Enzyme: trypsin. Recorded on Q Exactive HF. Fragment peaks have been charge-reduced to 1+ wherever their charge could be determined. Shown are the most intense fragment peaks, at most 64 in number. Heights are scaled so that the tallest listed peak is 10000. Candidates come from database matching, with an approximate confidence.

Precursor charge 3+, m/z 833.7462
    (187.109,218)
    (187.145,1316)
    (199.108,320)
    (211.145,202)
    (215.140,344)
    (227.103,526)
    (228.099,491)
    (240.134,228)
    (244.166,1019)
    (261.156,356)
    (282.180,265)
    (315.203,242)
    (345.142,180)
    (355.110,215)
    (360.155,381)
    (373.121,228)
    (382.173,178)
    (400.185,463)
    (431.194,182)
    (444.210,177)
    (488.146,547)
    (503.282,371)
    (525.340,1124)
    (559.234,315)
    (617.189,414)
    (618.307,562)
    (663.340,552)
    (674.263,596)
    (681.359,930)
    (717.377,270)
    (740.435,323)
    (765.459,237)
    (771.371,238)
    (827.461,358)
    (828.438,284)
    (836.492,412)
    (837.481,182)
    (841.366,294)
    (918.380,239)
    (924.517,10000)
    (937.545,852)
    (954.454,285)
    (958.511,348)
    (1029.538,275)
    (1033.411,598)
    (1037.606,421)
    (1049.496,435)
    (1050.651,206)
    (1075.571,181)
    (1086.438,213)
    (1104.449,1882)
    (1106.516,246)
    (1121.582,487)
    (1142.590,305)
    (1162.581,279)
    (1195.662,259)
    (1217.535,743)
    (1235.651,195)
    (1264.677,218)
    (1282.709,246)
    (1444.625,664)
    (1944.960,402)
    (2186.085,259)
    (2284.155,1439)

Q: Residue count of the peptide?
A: 25 amino acid residues.

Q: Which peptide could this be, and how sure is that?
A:
* VSADADDPFDALSGTLPSSQPLAPK: 99%

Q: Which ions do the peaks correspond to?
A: {"y9": 924.517, "b11": 1104.449, "internal TL-28": 187.145, "y5": 525.340, "y2": 244.166, "b12": 1217.535, "b15-18": 1444.625, "b10": 1033.411, "b7": 674.263, "internal PSSQ": 400.185, "y10": 1037.606, "internal DPF": 360.155, "y8": 827.461, "internal TL": 215.140, "y7": 740.435, "b6": 559.234, "internal PLA": 282.180, "y12": 1195.662, "y13": 1282.709, "y3": 315.203, "b9": 918.380, "b3-18": 240.134, "b2": 187.109, "b11-18": 1086.438, "internal LP": 211.145, "internal PFDA": 431.194, "internal SADA": 345.142, "b5": 444.210}

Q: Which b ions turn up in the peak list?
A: b2, b5, b6, b7, b9, b10, b11 and b12.

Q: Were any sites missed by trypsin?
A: Missed cleavages: none.

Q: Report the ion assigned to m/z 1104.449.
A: m/z 1104.449 is due to b11, that is, the first 11 residues (VSADADDPFDA), charge 1+.